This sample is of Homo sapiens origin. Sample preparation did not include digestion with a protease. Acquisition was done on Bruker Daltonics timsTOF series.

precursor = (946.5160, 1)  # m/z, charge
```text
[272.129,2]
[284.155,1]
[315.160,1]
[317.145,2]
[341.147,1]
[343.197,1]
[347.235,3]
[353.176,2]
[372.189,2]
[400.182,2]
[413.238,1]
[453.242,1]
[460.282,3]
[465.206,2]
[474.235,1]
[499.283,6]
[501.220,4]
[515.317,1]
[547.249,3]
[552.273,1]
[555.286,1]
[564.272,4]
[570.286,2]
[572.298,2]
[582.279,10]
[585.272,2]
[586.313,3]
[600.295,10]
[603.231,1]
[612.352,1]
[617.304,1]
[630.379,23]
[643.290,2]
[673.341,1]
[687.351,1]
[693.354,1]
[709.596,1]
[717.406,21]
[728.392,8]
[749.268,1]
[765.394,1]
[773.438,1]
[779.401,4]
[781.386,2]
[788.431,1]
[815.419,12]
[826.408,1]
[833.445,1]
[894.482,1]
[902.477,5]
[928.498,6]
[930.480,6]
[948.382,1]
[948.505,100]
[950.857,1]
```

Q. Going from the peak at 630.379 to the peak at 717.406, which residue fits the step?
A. Gap of 87.027 observed, consistent with residue mass 87.032 for serine (S).

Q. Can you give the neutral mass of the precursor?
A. 945.509 Da, the result of (m/z minus 1.00728) times 1.

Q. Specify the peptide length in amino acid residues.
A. Residues: 9.

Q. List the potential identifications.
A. {"TQSPSVKSL": "firm"}

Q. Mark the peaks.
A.
y3	347.235
y6	630.379
y7	717.406
b3	317.145
b5	501.220
b6	600.295
b7	728.392
b8	815.419
y5-H2O	515.317
b6-H2O	582.279
a6	572.298
p-H2O	928.498
internal PSV	284.155
internal QSPS	400.182
internal PSVKS	499.283

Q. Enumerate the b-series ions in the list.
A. b3, b5, b6, b7 and b8.

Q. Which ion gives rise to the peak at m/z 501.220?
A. You are looking at b5 at m/z 501.220, which corresponds to the first 5 residues (TQSPS), charge 1+.

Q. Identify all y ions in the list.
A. y3, y6 and y7.